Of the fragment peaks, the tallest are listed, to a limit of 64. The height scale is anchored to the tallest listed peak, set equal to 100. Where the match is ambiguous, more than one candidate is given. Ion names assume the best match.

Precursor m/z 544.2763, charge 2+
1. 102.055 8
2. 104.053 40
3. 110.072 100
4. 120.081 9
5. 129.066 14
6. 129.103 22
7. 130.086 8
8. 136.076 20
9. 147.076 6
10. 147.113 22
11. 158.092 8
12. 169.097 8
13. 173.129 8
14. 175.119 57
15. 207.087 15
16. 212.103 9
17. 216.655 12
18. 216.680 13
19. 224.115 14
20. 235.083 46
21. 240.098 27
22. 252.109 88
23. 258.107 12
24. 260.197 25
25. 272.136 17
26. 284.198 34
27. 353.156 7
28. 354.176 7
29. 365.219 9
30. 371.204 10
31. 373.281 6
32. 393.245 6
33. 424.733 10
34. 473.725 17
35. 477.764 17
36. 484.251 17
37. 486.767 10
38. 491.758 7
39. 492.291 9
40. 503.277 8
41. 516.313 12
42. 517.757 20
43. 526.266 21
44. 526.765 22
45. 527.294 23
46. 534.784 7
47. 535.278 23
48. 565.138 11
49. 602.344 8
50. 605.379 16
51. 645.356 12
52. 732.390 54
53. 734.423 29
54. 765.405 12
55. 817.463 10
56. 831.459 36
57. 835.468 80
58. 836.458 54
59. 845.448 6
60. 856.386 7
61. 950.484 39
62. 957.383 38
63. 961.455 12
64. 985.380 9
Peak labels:
175.12	y1 +R
503.28	y4 +AAW
602.34	y5 +V
765.41	y6 +Y
950.48	y8 +NA
252.11	b2 +HN
158.09	y1-NH3
235.08	b2-NH3
224.12	a2
535.28	prec-H2O^2+
110.07	immonium H
136.08	immonium Y
Top candidate: HNAYVAAWR
Estimated probability: 99%
Modifications: none | Theoretical neutral mass: 1086.5359 Da | Precursor mass error: +2.0 ppm | Intensity explained: 31% | Bonds covered: 6 of 8 | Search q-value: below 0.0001
Looks chimeric with: NHTEIVFAR [z=2] - b3 353.16, y4 492.29, y5 605.38, y6 734.42, y7 835.47

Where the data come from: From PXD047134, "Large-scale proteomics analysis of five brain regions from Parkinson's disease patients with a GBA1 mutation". In terms of species, the sample is from Homo sapiens. Sample conditions: material: brain tissue; clinical group: idiopathic Parkinson's disease. The sample was digested using trypsin. The instrument was Q Exactive HF, and the fragmentation method was HCD.